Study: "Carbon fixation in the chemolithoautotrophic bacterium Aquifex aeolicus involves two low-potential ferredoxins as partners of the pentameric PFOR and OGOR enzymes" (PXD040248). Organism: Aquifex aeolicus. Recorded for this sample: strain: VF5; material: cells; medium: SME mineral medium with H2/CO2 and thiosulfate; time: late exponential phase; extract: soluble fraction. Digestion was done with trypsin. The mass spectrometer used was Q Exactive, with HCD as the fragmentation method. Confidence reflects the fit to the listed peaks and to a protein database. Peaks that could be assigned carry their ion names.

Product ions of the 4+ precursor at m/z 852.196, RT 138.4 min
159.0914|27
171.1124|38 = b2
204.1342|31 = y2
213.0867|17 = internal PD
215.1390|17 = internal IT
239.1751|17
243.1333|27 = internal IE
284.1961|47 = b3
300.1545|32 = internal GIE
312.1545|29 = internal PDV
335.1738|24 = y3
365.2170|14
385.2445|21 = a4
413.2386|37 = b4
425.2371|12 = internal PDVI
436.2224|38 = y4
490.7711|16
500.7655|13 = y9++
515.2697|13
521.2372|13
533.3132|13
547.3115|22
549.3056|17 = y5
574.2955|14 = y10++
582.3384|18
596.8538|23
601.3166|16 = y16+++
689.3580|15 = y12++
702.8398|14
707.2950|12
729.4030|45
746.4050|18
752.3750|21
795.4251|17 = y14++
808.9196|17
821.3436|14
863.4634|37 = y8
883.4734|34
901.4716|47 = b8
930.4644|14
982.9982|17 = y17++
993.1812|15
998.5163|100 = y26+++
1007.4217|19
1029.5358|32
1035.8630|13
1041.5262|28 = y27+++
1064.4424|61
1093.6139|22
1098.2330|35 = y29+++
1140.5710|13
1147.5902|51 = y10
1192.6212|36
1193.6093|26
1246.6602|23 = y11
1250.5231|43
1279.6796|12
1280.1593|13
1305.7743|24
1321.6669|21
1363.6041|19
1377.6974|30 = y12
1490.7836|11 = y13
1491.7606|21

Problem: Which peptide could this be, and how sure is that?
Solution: IGIEPIYDRGEVVYPDVIMVFHSQVITMGK
Estimated probability: 99%